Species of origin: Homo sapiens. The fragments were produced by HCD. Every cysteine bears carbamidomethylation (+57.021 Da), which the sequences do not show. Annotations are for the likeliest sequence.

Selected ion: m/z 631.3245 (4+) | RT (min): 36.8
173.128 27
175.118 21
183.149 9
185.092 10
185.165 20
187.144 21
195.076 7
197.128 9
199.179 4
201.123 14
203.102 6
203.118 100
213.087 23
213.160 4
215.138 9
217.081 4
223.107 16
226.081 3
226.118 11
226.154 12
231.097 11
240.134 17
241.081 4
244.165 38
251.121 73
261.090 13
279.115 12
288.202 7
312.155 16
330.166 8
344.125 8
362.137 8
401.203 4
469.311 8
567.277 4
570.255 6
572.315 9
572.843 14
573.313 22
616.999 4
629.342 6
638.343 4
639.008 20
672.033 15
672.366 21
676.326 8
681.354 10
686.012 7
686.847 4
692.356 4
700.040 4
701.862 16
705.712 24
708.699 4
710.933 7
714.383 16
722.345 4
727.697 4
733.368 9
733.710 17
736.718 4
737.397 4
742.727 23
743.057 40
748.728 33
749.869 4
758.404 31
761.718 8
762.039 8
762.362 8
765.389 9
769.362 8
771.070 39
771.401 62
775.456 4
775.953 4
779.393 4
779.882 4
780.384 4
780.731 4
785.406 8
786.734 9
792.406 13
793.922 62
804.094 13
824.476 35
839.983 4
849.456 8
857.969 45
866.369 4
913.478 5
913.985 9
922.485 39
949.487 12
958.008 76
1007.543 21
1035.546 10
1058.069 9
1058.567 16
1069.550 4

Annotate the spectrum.
y8++ 573.313, y10++ +QE 701.862, y11++ +L 758.404, y12++ +A 793.922, y13++ +K 857.969, y13+++ 572.315, y14++ +E 922.485, y15++ +A 958.008, y15+++ 639.008, y16++ +V 1007.543, y16+++ 672.033, y17++ +T 1058.069, y17+++ 705.712, y18+++ +E 748.728, b2+ +FM 279.115, b19+++ 792.406, y12-NH3++ 785.406, y13-NH3++ 849.456, y14-H2O++ 913.478, y14-NH3++ 913.985, y15-NH3++ 949.487, b13-NH3++ 762.362, a2+ 251.121, int ETV-H2O 312.155, int ETV 330.166, int MET-H2O 344.125, int MET 362.137, int ETVA 401.203, y16+++ isotope 672.366, y17++ isotope 1058.567

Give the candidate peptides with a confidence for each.
FMETVAEKALQEYRKKHREE
P(correct): 99%

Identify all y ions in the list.
y8, y10, y11, y12, y13, y14, y15, y16, y17 and y18.

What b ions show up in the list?
b2 and b19.

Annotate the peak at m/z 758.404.
m/z 758.404 corresponds to y11++, i.e. the last 11 residues (LQEYRKKHREE), charge 2+.

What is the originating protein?
Clusterin (CLU, P10909), residues 430 to 449.